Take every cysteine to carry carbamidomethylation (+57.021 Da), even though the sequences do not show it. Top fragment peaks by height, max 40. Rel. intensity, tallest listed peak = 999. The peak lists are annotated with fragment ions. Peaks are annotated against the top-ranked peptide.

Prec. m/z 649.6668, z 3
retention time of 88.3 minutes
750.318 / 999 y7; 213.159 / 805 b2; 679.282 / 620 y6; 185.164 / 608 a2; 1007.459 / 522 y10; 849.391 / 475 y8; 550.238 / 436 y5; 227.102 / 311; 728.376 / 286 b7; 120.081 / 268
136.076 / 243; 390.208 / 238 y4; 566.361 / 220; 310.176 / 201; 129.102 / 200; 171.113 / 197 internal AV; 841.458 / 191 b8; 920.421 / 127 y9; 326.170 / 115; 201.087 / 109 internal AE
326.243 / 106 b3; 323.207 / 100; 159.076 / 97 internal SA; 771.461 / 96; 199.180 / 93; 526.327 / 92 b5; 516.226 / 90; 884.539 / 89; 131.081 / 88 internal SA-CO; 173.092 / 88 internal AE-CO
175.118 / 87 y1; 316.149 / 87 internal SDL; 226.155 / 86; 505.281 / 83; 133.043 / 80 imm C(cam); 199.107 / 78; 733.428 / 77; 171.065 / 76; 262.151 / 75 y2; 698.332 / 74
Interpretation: VLIAESDLVSAVAECGASR
Estimated probability: 0.99
Not ruled out: none found
Mods: only the fixed ones | Molecular formula: C81H139N23O30S | Monoisotopic mass: 1945.9779 Da | Precursor mass error: +0.3 ppm | Matched intensity: 72% | Backbone bonds with an ion: 14 of 18 | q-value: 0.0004 | Observed mass: 1945.979 Da

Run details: Experimental condition: organism: Mycobacterium smegmatis; material: cell lysate immunoprecipitate; treatment: anti-FLAG pull-down; time: 12 h growth. Proteolysis: trypsin. Spectra were recorded on orbitrap using HCD fragmentation.